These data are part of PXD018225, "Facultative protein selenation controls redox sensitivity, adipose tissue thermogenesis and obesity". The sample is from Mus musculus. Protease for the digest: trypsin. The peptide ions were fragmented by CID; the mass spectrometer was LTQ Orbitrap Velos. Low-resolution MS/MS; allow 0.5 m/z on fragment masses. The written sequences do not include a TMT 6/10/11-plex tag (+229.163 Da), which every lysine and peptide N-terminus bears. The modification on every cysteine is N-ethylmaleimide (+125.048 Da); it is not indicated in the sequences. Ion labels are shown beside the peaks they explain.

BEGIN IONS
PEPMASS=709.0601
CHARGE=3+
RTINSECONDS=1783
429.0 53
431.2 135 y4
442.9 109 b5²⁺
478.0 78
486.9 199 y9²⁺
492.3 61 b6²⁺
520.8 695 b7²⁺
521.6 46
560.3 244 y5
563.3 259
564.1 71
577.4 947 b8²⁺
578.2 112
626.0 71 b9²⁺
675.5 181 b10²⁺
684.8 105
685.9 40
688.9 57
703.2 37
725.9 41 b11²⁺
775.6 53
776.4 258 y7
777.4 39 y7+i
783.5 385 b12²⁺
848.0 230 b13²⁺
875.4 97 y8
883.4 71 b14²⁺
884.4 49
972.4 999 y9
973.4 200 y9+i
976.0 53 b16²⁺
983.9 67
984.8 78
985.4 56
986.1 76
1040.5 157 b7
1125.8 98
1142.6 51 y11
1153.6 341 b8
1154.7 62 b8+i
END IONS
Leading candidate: QRELQVGIPVTDEAGQR, probability 0.99
Modifications: only the fixed ones | Formula: C87[13C]4H154N27[15N]O30 | Calculated mass: 2124.1490 Da | Share of listed intensity explained: 81% | Backbone bonds with an ion: 11 of 16 | Source protein: Sideroflexin-3 (Sfxn3, Q91V61) | Position in protein: 197-213 | Organism: Mus musculus | Precursor neutral mass: 2124.158 Da